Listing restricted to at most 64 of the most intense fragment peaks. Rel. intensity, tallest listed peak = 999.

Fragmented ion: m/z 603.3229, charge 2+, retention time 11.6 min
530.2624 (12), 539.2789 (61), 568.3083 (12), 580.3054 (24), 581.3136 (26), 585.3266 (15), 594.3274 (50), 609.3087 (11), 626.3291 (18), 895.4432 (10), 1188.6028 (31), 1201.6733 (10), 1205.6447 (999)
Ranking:
1. TRRPDNTAFK 60%
Peaks accounted for: parent (1205.6447); parent-H2O(2+) (594.3274); y5 (580.3054); b5 (626.3291); b9(2+) (530.2624); b5-NH3 (609.3087); b8-NH3 (895.4432)

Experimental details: The protease here was trypsin.